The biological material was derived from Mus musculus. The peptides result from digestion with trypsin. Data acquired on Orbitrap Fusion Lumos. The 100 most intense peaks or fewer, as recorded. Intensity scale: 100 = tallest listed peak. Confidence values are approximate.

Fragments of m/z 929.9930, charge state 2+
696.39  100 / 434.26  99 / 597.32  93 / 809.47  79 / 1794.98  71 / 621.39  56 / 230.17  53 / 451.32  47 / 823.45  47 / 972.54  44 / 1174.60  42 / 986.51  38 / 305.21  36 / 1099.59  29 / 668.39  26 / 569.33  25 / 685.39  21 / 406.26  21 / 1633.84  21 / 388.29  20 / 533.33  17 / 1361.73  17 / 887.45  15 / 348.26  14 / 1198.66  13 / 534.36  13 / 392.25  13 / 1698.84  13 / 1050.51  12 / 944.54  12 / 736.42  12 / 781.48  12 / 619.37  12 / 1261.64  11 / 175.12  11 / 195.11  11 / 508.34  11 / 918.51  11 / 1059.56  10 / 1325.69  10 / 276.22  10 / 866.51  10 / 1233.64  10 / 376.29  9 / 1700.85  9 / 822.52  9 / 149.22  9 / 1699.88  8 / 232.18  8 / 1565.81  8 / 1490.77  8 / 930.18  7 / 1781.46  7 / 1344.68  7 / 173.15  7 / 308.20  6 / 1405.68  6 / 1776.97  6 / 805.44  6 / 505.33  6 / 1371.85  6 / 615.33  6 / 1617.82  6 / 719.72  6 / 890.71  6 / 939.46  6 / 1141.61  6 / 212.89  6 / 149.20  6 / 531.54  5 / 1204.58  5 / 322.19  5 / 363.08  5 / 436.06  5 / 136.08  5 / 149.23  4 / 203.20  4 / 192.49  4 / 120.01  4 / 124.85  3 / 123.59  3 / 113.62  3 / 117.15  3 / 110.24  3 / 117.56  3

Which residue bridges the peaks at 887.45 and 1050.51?
It works out to 163.06, which fits tyrosine (Y) (residue mass 163.06).

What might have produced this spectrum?
(+304.21)-EYVLYSDSM(+15.99)K(+304.21) - 0.99

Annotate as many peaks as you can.
696.39 b3
434.26 b1
597.32 b2
809.47 b4
621.39 y3-64
451.32 y1
823.45 y5-64
972.54 b5
1174.60 b7
986.51 y6-64
305.21 cleaved tag
1099.59 y7-64
668.39 a3
569.33 a2
685.39 y3
406.26 a1
1361.73 y9-64
887.45 y5
1198.66 y8-64
534.36 y2-64
1050.51 y6
944.54 a5
736.42 y4-64
781.48 a4
1261.64 b8
1059.56 b6
1233.64 a8
136.08 Imm-Y

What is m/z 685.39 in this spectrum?
The peak at m/z 685.39 is assigned to y3, which represents the last 3 residues (SMK), charge 1+.

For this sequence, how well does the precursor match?
Taking 929.9913 as the calculated m/z, the error equals +1.9 ppm.

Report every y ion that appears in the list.
y1, y3, y5 and y6.